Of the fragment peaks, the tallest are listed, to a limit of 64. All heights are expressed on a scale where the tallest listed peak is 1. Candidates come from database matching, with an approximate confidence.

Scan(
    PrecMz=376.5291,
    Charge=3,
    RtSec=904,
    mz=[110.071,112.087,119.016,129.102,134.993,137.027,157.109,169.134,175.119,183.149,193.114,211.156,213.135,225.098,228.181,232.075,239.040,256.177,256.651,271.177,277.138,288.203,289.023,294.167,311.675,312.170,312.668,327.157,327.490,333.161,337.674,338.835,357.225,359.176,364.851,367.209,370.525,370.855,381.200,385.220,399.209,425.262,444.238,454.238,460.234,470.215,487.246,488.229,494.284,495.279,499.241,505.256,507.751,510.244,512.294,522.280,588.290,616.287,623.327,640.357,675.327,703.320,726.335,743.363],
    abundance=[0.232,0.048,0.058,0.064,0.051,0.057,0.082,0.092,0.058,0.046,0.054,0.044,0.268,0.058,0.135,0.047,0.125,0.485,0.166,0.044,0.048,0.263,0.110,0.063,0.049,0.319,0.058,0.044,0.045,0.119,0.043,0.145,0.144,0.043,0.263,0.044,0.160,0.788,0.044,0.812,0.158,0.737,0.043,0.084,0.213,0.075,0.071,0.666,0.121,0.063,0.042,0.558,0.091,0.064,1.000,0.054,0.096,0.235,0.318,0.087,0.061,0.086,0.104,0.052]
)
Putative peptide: RVECQSHRL
Confidence in the match: 99%
Also possible: none in contention
Elemental formula: C45H78N18O14S
Theoretical neutral mass: 1126.5666 Da
Precursor mass error: -1.0 ppm
Peak annotations:
- y(4), 512.294
- b(3), 385.220
- p-NH3^3+, 370.855
- y(3), 425.262
- b(4), 488.229
- b(2), 256.177
- y(5)-NH3^2+, 312.170
- y(5)-NH3, 623.327
- y(3)^2+, 213.135
- y(2), 288.203
- b(5), 616.287
- imm. H, 110.071
- a(4), 460.234
- y(4)^2+, 256.651
- p-H2O^3+, 370.525
- a(3), 357.225
- a(2), 228.181
- y(4)-H2O, 494.284
- y(6)-NH3, 726.335
- a(5), 588.290
- y(5), 640.357
- b(6), 703.320
- b(4)-H2O, 470.215
- internal HR, 294.167
- a(6), 675.327
- internal SH, 225.098
- b(3)^2+, 193.114
- y(6), 743.363
- y(5)-H2O^2+, 311.675
- imm. R-NH3, 112.087
- internal CQ, 232.075
- b(3)-H2O, 367.209
- y(2)-NH3, 271.177
- internal SHR, 381.200

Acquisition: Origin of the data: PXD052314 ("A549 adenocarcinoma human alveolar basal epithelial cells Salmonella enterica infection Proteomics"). Species in the dataset: Escherichia coli and Homo sapiens. A549 cells infected with Salmonella enterica; MAPP proteasome-peptide isolation, proteasome pull-down and whole-cell extract; trypsin digestion for shotgun; label-free LC-MS/MS on Orbitrap Exploris 480. Sample details: strain: A549; material: cells. No digest: the peptides were measured without adding a protease. Spectra were acquired by HCD fragmentation; the instrument was Orbitrap Exploris 480.